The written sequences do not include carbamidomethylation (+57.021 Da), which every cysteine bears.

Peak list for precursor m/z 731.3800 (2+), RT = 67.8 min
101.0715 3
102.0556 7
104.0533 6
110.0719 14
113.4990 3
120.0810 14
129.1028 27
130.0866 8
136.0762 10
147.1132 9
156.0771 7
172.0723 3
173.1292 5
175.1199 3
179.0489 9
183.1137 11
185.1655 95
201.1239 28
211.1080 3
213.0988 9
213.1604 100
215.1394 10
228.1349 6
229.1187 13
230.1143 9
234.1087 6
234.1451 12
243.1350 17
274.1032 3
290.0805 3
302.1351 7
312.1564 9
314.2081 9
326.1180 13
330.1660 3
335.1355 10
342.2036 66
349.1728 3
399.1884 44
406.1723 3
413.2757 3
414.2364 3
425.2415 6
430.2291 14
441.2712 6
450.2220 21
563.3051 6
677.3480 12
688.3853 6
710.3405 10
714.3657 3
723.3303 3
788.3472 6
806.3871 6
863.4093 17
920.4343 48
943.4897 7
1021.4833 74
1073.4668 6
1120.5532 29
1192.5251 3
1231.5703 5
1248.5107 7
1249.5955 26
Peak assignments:
- 147.1132: y1 +K
- 234.1451: y2 +S
- 349.1728: y3 +D
- 450.2220: y4 +T
- 563.3051: y5 +I
- 677.3480: y6 +N
- 806.3871: y7 +E
- 863.4093: y8 +G
- 920.4343: y9 +G
- 1021.4833: y10 +T
- 1120.5532: y11 +V
- 1249.5955: y12 +E
- 213.1604: b2 +VL
- 342.2036: b3 +E
- 441.2712: b4 +V
- 129.1028: y1-H2O
- 130.0866: y1-NH3
- 185.1655: a2
- 314.2081: a3
- 413.2757: a4
- 173.1292: int. VT-CO
- 183.1137: int. VT-H2O
- 201.1239: int. VT
- 211.1080: int. EV-H2O
- 215.1394: int. IT
- 228.1349: int. NI
- 229.1187: int. EV
- 243.1350: int. LE
- 312.1564: int. EVT-H2O
- 330.1660: int. EVT
- 102.0556: immonium E
Peptide call: VLEVTGGENITDSK
How sure: 0.99
Modifications: none; Formula: C61H104N16O25; Theoretical neutral mass: 1460.7359 Da; Mass error: +6.6 ppm; Matched intensity: 73%; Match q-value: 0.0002; Taxon: Nematostella vectensis; Residues whose order the peaks leave open: V1-L2

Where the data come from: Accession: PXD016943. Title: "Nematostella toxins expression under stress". Taxon: Nematostella vectensis. Recorded for this sample: material: whole polyps (3 females pooled); strain: North Carolina population; treatment: control (20 °C, normal conditions). Protein cleavage by trypsin. Spectra were acquired by HCD fragmentation; the instrument was Q Exactive.